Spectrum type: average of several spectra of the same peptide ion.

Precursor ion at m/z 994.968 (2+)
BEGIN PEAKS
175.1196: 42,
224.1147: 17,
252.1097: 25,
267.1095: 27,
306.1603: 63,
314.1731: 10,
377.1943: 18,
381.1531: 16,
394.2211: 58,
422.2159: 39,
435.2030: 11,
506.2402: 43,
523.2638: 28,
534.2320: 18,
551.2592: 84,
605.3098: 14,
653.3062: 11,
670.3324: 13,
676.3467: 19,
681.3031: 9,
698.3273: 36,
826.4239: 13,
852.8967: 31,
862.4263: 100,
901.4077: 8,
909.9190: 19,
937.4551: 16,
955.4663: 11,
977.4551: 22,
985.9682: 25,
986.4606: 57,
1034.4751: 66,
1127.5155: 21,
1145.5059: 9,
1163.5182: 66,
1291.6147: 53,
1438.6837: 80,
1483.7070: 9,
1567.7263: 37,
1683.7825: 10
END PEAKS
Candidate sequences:
#1 GLNHEFKEGDWAVAEMR (very strong)
PTMs: none; Share of listed intensity explained: 97%; Residues the ladder does not order: G1-L2
Assignments: y1 +R = 175.1196; y2 +M = 306.1603; y3 +E = 435.2030; y4 +A = 506.2402; y5 +V = 605.3098; y6 +A = 676.3467; y7 +W = 862.4263; y8 +D = 977.4551; y9 +G = 1034.4751; y10 +E = 1163.5182; y11 +K = 1291.6147; y12 +F = 1438.6837; y13 +E = 1567.7263; y14^2 +H = 852.8967; y15^2 +N = 909.9190; b4 = 422.2159; b5 +E = 551.2592; b6 +F = 698.3273; b7 +K = 826.4239; b8 +E = 955.4663; b10 +GD = 1127.5155; b13 +WAV = 1483.7070; b15 +AE = 1683.7825; y10-H2O = 1145.5059; y15-NH3^2 = 901.4077; b5-NH3 = 534.2320; b6-NH3 = 681.3031; b8-H2O = 937.4551; a4 = 394.2211; a5 = 523.2638; a6 = 670.3324; p-H2O^2 = 985.9682; p-NH3^2 = 986.4606; internal NH-CO = 224.1147; internal NH = 252.1097; internal HE = 267.1095; internal NHE = 381.1531

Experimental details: Derived from Escherichia coli. Which fragmentation method? HCD.